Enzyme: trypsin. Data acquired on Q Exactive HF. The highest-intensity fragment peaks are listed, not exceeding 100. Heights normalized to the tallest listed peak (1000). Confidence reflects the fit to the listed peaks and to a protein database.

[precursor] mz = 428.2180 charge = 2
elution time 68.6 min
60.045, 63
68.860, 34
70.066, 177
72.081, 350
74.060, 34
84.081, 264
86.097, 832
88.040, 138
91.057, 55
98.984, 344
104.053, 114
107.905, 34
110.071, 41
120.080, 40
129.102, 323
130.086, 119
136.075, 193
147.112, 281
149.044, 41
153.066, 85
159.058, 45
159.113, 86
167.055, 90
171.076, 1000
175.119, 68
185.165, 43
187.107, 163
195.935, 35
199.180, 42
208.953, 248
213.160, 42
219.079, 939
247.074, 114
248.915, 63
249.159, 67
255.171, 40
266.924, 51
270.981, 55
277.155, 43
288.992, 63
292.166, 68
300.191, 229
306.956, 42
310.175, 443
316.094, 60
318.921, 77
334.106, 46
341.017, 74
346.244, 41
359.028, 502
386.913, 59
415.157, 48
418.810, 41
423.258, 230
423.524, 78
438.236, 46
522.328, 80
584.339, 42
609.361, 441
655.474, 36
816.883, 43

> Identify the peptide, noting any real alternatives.
DMSVLYK
Certainty: 0.99

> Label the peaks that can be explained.
immonium S = 60.045 | immonium V = 72.081 | immonium K-17 = 84.081 | immonium L/I = 86.097 | a1 = 88.040 | immonium M = 104.053 | y1-18 = 129.102 | y1-17 = 130.086 | immonium Y = 136.075 | y1 = 147.112 | internal SV-28 = 159.113 | internal VL-28 = 185.165 | internal SV = 187.107 | internal VL = 213.160 | a2 = 219.079 | b2 = 247.074 | internal LY-28 = 249.159 | internal LY = 277.155 | y2-18 = 292.166 | internal SVL = 300.191 | y2 = 310.175 | b3-18 = 316.094 | b3 = 334.106 | y3 = 423.258 | y4 = 522.328 | y5 = 609.361